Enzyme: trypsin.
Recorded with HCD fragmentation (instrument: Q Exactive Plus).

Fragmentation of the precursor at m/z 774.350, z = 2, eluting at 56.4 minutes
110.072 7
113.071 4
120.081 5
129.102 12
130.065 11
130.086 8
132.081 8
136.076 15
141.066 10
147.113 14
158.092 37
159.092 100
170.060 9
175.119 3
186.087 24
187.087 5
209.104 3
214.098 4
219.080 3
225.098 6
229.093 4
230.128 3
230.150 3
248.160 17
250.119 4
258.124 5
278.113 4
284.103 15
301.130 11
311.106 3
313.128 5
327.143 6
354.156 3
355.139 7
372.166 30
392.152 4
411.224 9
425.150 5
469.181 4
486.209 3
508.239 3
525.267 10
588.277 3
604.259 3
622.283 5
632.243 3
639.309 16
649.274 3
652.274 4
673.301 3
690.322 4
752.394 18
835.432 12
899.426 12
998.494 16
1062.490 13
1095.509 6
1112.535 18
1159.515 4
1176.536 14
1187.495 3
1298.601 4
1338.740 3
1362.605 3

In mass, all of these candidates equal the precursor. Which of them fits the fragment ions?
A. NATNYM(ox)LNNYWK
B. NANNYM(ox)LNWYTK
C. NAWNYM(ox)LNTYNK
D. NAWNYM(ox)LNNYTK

D, namely NAWNYM(ox)LNNYTK. Matched b and y ions by option: 3 for A, 5 for B, 12 for C and 14 for D.

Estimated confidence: almost certain
Fragment ions:
y1-18	129.102
y1-17	130.086
imm(Y)	136.076
y1	147.113
a2	158.092
imm(W)	159.092
b2	186.087
int NN	229.093
int AW-28	230.128
y2-18	230.150
y2	248.160
int NY-28	250.119
int AW	258.124
int NY	278.113
int WN	301.130
int YM(ox)	311.106
b3-18	354.156
b3-17	355.139
b3	372.166
y3	411.224
int NYM(ox)	425.150
b4-17	469.181
b4	486.209
y4-17	508.239
y4	525.267
y5-17	622.283
b5-17	632.243
y5	639.309
b5	649.274
y10-17^2	673.301
y6	752.394
y7-64	835.432
y7	899.426
y8-64	998.494
y8	1062.490
y9-64	1112.535
y9-17	1159.515
y9	1176.536
y10	1362.605